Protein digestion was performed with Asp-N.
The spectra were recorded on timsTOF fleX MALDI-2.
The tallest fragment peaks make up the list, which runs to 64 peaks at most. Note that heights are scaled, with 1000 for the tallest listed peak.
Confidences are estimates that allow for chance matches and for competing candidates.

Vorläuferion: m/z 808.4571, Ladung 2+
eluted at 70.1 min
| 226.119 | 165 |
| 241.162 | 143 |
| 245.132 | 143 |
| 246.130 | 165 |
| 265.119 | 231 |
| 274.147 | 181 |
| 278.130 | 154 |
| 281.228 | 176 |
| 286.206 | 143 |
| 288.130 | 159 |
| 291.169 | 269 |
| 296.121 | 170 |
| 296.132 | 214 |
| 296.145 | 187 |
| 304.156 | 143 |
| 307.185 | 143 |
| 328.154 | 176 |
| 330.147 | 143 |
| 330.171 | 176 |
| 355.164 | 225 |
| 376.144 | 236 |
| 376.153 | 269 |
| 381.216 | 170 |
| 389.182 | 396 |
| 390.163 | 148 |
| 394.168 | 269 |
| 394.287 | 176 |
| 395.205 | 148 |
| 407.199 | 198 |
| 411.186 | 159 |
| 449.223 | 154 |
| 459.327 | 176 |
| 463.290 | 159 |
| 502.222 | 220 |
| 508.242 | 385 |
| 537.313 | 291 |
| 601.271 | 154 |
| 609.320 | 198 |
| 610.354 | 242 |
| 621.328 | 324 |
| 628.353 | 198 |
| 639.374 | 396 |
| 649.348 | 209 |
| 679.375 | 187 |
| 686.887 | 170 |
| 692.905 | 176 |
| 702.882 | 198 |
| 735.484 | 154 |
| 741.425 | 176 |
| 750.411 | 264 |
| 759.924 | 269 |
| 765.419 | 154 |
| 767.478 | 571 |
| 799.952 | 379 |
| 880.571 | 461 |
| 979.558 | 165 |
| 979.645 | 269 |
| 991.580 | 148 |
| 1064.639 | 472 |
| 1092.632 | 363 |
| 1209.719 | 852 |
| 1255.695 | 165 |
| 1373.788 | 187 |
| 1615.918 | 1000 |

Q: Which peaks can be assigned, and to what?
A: 639.374 -> y6; 767.478 -> y7; 880.571 -> y8; 979.645 -> y9; 1209.719 -> y11; 686.887 -> y12 2+; 407.199 -> b3; 508.242 -> b4; 226.119 -> b2-H2O; 389.182 -> b3-H2O; 390.163 -> b3-NH3; 799.952 -> precursor-NH3 2+; 1615.918 -> precursor

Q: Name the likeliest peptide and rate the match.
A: DKYTEVLKTHGLLV
Match probability: 99%

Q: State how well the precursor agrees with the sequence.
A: Against the calculated m/z of 808.4563, the error is +1.0 ppm.

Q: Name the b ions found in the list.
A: b3 and b4.

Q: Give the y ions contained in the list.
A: y6, y7, y8, y9, y11 and y12.